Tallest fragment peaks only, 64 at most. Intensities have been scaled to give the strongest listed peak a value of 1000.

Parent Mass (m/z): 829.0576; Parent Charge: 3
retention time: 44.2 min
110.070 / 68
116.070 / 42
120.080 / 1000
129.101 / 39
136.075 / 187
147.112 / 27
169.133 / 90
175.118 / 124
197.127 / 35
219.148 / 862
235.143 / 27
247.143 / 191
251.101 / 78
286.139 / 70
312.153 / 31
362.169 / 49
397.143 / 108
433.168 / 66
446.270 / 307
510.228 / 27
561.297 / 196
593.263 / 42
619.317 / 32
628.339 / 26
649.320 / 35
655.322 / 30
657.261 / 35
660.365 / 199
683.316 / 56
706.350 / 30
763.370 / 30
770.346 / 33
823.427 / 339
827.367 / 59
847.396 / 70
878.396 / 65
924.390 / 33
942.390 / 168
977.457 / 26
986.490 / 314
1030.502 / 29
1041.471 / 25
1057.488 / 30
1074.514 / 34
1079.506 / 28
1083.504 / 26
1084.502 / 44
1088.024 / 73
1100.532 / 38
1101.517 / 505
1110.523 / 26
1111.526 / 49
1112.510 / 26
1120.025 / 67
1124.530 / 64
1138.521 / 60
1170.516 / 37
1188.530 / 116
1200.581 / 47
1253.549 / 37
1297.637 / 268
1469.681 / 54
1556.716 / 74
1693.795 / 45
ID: FVDGLM(ox)IHSGDPVN(deam)YYVDTAVR
Estimated confidence: 98%
Elemental formula: C111H165N27O36S | Calculated mass: 2484.1631 Da | Precursor mass error: -4.9 ppm | Intensity explained: 79% | Cleavages seen: 15 of 21 | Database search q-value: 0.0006 | Stretches of unproven order: F1-V2, G4-L5, M6-I7, G10-D11, T19-V21
Annotated peaks:
110.070 / 68 imm. H
116.070 / 42 ?
120.080 / 1000 imm. F
129.101 / 39 ?
136.075 / 187 imm. Y
147.112 / 27 ?
169.133 / 90 internal-PV-CO
175.118 / 124 y1
197.127 / 35 internal-PV
219.148 / 862 a2
235.143 / 27 ?
247.143 / 191 b2
251.101 / 78 ?
286.139 / 70 internal-DGL
312.153 / 31 internal-DPV
362.169 / 49 b3
397.143 / 108 internal-HSGD
433.168 / 66 ?
446.270 / 307 y4
510.228 / 27 ?
561.297 / 196 y5
593.263 / 42 ?
619.317 / 32 ?
628.339 / 26 ?
649.320 / 35 y11 2+
655.322 / 30 ?
657.261 / 35 ?
660.365 / 199 y6
683.316 / 56 ?
706.350 / 30 ?
763.370 / 30 ?
770.346 / 33 y14-NH3 2+
823.427 / 339 y7
827.367 / 59 ?
847.396 / 70 y15 2+
878.396 / 65 ?
924.390 / 33 ?
942.390 / 168 ?
977.457 / 26 y17 2+
986.490 / 314 y8
1030.502 / 29 ?
1041.471 / 25 ?
1057.488 / 30 ?
1074.514 / 34 ?
1079.506 / 28 ?
1083.504 / 26 y9-H2O
1084.502 / 44 ?
1088.024 / 73 ?
1100.532 / 38 ?
1101.517 / 505 y9
1110.523 / 26 ?
1111.526 / 49 ?
1112.510 / 26 ?
1120.025 / 67 y20 2+
1124.530 / 64 b11-CH4SO
1138.521 / 60 ?
1170.516 / 37 b11-H2O
1188.530 / 116 b11
1200.581 / 47 y10
1253.549 / 37 ?
1297.637 / 268 y11
1469.681 / 54 y13
1556.716 / 74 y14
1693.795 / 45 ?

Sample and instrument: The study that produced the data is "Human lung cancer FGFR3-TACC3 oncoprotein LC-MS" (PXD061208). The sample under study is from Homo sapiens. Recorded for this sample: strain: A549; material: cell lysate immunoprecipitate; genotype: FGFR3 overexpression; extract: anti-FLAG immunoprecipitation. Protein digestion was performed with trypsin. Fragment spectra were generated by HCD and measured on Orbitrap Exploris 480.